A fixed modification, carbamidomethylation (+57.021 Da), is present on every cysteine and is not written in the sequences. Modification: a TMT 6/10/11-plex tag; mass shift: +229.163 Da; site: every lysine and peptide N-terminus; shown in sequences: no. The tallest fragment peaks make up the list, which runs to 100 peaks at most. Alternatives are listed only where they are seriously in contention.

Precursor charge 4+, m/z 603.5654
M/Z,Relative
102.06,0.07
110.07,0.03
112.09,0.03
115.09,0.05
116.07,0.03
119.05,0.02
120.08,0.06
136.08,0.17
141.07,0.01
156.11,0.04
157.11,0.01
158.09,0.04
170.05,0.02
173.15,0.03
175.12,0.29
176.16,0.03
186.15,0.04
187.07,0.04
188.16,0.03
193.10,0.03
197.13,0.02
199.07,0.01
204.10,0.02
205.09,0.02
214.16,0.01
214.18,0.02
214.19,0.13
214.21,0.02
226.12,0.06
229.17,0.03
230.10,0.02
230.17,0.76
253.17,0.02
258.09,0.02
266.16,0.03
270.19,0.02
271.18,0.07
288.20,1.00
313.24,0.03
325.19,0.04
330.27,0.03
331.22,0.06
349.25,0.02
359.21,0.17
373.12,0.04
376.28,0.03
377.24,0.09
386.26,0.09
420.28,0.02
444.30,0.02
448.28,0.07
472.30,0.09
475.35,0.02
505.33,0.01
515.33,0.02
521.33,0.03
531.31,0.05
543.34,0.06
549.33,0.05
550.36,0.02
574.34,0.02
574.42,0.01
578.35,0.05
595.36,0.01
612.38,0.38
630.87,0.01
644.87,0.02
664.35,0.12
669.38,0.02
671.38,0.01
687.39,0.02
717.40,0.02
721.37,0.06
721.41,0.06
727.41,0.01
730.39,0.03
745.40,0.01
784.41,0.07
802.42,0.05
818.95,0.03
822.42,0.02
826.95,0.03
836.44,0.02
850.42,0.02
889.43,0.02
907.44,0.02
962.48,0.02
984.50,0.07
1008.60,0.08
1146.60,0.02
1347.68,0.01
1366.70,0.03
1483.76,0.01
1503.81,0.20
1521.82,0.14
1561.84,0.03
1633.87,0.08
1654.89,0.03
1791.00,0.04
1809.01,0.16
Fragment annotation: y1 +R (175.12); y2 +I (288.20); y4 +QV (515.33); y5 +P (612.38); y6 +D (727.41); y8 +PC (984.50); y9^2+ +K (671.38); y11 +GY (1561.84); b1 +F (377.24); b2 +A (448.28); b3 +T (549.33); b4 +D (664.35); b5 +G (721.37); b6 +E (850.42); b7 +G (907.44); y1-H2O (157.11); y1-NH3 (158.09); y2-H2O (270.19); y2-NH3 (271.18); y5-NH3 (595.36); b3-H2O (531.31); b7-H2O (889.43); a1 (349.25); a2 (420.28); a3 (521.33); a6 (822.42); int(GE) (187.07); int(PQ) (226.12); int(PC-CO) (230.10); int(PC) (258.09); int(PQV) (325.19); int(PCD) (373.12); int(GYK) (578.35); E immonium (102.06); R-NH3 immonium (112.09); F immonium (120.08); Y immonium (136.08); intact tag (230.17)
Suggested sequence: FATDGEGYKPCDPQVIR
Reliability: secure
PTMs: only the fixed ones | Elemental formula: C101[13C]8H169N25[15N]2O32S | Monoisotopic mass: 2410.2357 Da | Mass error: -1.3 ppm | Explained intensity: 60% | Bonds covered: 14 of 16 | Protein: Spectrin beta chain, non-erythrocytic 1 (SPTBN1, Q01082) | Residues the ladder does not order: P10-C11, Q14-V15

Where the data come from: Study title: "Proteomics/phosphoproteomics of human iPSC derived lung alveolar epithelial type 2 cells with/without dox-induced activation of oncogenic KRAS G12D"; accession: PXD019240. Material from Homo sapiens was analysed. Digestion: trypsin. Recorded on Q Exactive HF-X. The software merged each recognised isotope cluster into one peak at charge 1.